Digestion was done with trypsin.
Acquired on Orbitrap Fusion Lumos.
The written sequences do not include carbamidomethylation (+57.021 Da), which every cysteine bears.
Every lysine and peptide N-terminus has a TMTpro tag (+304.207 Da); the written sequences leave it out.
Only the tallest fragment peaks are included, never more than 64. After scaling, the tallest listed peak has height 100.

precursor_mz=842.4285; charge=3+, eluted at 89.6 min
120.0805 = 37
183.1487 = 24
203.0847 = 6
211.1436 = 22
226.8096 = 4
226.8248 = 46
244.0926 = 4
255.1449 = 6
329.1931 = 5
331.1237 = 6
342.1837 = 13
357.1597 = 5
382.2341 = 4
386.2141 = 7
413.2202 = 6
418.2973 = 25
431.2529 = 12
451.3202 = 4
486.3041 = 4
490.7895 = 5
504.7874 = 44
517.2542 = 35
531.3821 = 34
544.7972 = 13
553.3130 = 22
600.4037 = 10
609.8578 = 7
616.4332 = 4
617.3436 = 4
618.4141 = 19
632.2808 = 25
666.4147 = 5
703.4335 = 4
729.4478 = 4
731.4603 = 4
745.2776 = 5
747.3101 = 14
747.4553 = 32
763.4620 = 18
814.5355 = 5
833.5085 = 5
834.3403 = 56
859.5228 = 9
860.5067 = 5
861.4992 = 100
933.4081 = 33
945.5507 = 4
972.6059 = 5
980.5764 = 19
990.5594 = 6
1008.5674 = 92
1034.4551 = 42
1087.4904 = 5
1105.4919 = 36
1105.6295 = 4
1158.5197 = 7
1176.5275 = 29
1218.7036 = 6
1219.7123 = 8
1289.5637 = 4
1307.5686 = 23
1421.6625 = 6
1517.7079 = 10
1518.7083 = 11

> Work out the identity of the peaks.
329.1931 y3, 386.2141 y4, 517.2542 y5, 632.2808 y6, 747.3101 y7, 834.3403 y8, 933.4081 y9, 1034.4551 y10, 1105.4919 y11, 1176.5275 y12, 1307.5686 y13, 1517.7079 y15, 418.2973 b1, 531.3821 b2, 618.4141 b3, 747.4553 b4, 861.4992 b5, 1008.5674 b6, 1105.6295 b7, 1218.7036 b8, 255.1449 y2-NH3, 1087.4904 y11-H2O, 1158.5197 y12-H2O, 1289.5637 y13-H2O, 600.4037 b3-H2O, 729.4478 b4-H2O, 990.5594 b6-H2O, 833.5085 a5, 980.5764 a6, 183.1487 internal PI-CO, 203.0847 internal MA, 211.1436 internal PI, 244.0926 internal EN, 331.1237 internal SEN, 342.1837 internal PIM, 413.2202 internal PIMA, 120.0805 immonium F, 1219.7123 b8 13C, 1518.7083 y15 13C

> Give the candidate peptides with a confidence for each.
LLSENFPIMAATVSDDMGGPR - 99%

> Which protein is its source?
Protein-arginine deiminase C-terminal domain-containing protein (Bd1936, Q6MLS0), residues 41 to 61.

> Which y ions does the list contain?
y3, y4, y5, y6, y7, y8, y9, y10, y11, y12, y13 and y15.

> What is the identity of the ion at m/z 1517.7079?
The identity of the m/z 1517.7079 peak is y15: the last 15 residues (PIMAATVSDDMGGPR), charge 1+.

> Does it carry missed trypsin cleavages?
None.